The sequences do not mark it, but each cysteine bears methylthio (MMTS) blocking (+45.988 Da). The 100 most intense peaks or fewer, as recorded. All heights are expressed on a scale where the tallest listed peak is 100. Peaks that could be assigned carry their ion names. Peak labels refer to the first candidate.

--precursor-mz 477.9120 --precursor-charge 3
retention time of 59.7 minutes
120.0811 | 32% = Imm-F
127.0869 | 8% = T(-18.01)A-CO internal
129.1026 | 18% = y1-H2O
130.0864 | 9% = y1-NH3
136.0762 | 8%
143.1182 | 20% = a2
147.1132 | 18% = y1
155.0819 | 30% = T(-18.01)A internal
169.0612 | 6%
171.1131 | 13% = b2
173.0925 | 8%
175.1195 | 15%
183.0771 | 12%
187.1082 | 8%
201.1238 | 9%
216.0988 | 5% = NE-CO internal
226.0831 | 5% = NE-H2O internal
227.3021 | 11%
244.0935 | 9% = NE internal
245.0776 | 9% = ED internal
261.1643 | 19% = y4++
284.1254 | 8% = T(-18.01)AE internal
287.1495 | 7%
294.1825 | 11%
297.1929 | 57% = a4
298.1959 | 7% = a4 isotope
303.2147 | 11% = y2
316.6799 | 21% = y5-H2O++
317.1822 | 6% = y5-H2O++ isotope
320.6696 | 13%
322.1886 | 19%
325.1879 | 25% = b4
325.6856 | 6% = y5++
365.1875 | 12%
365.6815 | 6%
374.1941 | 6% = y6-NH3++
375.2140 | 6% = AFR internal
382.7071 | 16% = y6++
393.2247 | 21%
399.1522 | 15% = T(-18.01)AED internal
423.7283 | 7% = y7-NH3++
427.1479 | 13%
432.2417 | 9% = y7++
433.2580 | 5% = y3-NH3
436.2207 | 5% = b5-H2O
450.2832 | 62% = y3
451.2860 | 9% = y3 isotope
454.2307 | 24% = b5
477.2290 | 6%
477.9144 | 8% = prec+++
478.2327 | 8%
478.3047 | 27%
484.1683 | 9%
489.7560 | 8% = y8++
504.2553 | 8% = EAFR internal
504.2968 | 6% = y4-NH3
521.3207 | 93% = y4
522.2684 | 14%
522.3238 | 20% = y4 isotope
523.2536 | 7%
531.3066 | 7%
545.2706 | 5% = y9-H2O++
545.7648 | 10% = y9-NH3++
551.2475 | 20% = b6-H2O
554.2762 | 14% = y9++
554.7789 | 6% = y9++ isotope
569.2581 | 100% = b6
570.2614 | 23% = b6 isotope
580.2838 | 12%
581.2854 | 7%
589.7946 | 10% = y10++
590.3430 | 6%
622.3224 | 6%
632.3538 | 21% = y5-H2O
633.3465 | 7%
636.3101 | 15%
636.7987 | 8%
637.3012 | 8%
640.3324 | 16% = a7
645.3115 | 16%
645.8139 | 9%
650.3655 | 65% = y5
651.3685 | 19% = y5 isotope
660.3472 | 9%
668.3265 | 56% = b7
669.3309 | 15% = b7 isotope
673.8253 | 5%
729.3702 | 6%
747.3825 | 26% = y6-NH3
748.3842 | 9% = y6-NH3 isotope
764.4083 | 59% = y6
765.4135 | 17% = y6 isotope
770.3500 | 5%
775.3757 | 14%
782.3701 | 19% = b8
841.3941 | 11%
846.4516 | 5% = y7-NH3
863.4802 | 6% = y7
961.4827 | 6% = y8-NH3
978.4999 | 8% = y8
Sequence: GLT(-18.01)AEDVNEAFRK
Certainty: 85%
Elemental formula: C62H98N18O21; Error: -0.9 ppm; Neutral mass: 1430.714 Da

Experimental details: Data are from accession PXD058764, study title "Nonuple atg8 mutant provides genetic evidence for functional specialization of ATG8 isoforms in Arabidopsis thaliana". This sample is of Arabidopsis thaliana origin. Seedlings in ½ MS or nitrogen-free ½ MS overnight, 50 µM biotin 1 h; streptavidin pull-down, on-bead trypsin digestion; nanoLC C18 120 min gradient, Orbitrap Exploris 480 DDA with FAIMS (CV −45/−60/−75 V). Protein digestion was performed with trypsin. These are HCD spectra acquired on Orbitrap Exploris 480.